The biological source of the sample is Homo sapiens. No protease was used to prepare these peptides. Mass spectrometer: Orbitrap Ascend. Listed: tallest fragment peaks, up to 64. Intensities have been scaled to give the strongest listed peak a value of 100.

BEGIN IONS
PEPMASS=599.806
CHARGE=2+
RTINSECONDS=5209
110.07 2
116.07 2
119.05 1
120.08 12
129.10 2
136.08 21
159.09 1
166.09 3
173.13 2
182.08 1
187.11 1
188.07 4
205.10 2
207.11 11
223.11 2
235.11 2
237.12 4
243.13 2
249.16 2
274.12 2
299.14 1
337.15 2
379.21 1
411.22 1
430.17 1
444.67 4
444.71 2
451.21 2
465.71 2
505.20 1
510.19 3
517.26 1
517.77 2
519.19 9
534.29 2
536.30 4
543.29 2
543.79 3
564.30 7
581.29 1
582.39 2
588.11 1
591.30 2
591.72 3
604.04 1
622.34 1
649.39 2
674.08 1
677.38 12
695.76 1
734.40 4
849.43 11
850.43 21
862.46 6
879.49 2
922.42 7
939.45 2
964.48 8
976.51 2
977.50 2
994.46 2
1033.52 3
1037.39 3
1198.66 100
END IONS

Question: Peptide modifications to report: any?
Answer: Nope.

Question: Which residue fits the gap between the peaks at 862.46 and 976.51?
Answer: Gap of 114.05 observed, consistent with residue mass 114.04 for asparagine (N).

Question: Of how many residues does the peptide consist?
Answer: It has 10 residues.

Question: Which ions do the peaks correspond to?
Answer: y1+ 166.09, y2+ 223.11, y3+ 337.15, b3+ 451.21, b4+ 564.30, b5+ 677.38, b6+ 734.40, b7+ 862.46, b8+ 976.51, b9+ 1033.52, b9++ 517.26, y2-H2O+ 205.10, y5-NH3+ 505.20, a4+ 536.30, a5+ 649.39, p-NH3++ 591.30, immonium F 120.08, immonium Y 136.08

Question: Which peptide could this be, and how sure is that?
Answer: {"RYMILGQNGF": 0.99}

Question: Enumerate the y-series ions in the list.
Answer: y1, y2 and y3.

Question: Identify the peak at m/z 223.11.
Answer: m/z 223.11: y2+, the last 2 residues (GF), charge 1+.

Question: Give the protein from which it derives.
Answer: Phosphoglucomutase-like protein 5 (PGM5, Q15124), residues 298 to 307.

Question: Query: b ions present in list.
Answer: b3, b4, b5, b6, b7, b8 and b9.